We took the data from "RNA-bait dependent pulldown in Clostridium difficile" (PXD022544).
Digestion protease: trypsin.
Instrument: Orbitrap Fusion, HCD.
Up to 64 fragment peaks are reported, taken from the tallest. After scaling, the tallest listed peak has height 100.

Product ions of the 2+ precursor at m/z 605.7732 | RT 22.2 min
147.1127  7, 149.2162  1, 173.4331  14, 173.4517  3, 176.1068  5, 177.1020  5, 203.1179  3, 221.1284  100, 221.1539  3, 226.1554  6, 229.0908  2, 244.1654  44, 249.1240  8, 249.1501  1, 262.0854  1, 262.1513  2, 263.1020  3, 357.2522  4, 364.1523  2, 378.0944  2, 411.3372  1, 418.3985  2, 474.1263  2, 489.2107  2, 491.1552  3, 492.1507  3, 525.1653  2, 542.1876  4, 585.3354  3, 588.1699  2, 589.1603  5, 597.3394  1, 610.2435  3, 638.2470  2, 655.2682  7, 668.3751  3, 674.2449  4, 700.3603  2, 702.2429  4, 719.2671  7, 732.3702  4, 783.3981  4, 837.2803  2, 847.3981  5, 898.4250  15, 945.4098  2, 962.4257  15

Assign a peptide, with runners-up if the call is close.
#1 TFDDM(ox)NNIPK, probability 99%

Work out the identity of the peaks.
147.1127 → y_1+
244.1654 → y_2+
357.2522 → y_3+
585.3354 → y_5+
732.3702 → y_6+
847.3981 → y_7+
962.4257 → y_8+
249.1240 → b_2+
364.1523 → b_3+
226.1554 → y_2-H2O+
668.3751 → y_6-CH4SO+
783.3981 → y_7-CH4SO+
898.4250 → y_8-CH4SO+
837.2803 → b_7-NH3+
221.1284 → a_2+
229.0908 → internal-NN
262.0854 → internal-M(ox)N
263.1020 → internal-FD
378.0944 → internal-DDM(ox)
489.2107 → internal-M(ox)NNI
491.1552 → internal-DM(ox)NN
525.1653 → internal-FDDM(ox)

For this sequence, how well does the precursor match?
The m/z calculates to 605.7741, so the error is -1.4 ppm.